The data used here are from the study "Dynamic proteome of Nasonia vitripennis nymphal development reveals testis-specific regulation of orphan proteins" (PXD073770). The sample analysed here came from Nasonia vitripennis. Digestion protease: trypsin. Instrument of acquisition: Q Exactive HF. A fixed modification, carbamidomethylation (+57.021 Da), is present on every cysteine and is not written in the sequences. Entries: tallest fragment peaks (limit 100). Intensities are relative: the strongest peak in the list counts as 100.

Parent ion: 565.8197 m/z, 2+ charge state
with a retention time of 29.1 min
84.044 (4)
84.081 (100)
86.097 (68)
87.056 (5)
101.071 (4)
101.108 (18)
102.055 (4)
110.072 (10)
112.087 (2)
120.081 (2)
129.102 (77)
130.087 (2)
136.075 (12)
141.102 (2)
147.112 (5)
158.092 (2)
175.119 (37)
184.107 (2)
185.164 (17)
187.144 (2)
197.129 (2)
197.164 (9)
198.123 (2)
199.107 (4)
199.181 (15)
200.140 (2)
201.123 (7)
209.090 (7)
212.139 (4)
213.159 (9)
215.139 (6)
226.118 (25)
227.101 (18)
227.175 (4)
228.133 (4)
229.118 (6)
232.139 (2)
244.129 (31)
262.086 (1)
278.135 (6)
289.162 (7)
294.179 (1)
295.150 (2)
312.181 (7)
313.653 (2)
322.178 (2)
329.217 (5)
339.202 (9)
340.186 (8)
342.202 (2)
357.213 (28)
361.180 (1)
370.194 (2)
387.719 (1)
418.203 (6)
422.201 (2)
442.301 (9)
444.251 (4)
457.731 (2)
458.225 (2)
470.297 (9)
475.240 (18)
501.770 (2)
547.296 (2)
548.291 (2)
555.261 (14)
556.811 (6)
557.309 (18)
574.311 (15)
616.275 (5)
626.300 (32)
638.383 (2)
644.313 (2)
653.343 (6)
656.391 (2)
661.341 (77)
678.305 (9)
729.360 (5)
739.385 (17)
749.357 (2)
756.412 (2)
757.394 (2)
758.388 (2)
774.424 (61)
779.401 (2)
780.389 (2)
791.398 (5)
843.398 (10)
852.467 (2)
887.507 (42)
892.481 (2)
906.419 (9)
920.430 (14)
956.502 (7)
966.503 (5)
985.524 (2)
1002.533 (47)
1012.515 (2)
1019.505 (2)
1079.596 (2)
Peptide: KDILSVYHR (confidence 99%)
Formula: C51H83N15O14
Calculated monoisotopic mass: 1129.6244 Da
Mass error: +0.4 ppm
Cleavages seen: 8 of 8
Protein match: Apolipophorins (100120378, A0A7M7G5E8)
Location: 332-340
Organism: Nasonia vitripennis
Identified fragments: Imm-K-NH3 84.081, Imm-L/I 86.097, a1 101.108, Imm-H 110.072, Imm-R-NH3 112.087, Imm-Y 136.075, y1-NH3 158.092, y1 175.119, int IL-CO 199.181, int LS 201.123, b2-H2O 226.118, b2-NH3 227.101, int IL 227.175, int DI 229.118, b2 244.129, y2-NH3 295.150, y2 312.181, a3 329.217, b3-H2O 339.202, b3-NH3 340.186, int DIL 342.202, b3 357.213, y6++ 387.719, a4 442.301, b4 470.297, y3 475.240, y8++ 501.770, prec-H2O++ 556.811, prec-NH3++ 557.309, y4 574.311, b6-H2O 638.383, y5-NH3 644.313, b6 656.391, y5 661.341, y6-H2O 756.412, y6-NH3 757.394, y6 774.424, y7 887.507, y8 1002.533